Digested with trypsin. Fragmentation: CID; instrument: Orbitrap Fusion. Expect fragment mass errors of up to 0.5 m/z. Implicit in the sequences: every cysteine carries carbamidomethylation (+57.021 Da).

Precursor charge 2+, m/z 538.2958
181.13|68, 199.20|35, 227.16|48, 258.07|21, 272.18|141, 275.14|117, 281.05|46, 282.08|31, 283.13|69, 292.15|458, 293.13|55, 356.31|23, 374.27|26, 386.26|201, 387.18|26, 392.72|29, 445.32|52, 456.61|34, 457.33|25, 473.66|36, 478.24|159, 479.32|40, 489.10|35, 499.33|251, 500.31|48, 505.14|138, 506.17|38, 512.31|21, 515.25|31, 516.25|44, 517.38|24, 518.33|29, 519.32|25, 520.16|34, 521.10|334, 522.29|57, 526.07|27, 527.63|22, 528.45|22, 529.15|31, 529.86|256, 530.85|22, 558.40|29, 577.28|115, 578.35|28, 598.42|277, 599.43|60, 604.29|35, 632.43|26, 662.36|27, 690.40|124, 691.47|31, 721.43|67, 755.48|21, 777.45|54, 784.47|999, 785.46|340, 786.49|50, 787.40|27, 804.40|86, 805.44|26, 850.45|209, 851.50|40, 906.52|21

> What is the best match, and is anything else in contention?
- YQWVLNPR 99%

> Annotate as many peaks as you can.
  272.18 y2
  275.14 b2-NH3
  292.15 b2
  386.26 y3
  387.18 y3 isotope
  478.24 b3
  479.32 b3 isotope
  499.33 y4
  500.31 y4 isotope
  577.28 b4
  578.35 b4 isotope
  598.42 y5
  599.43 y5 isotope
  662.36 a5
  690.40 b5
  691.47 b5 isotope
  784.47 y6
  785.46 y6 isotope
  804.40 b6
  805.44 b6 isotope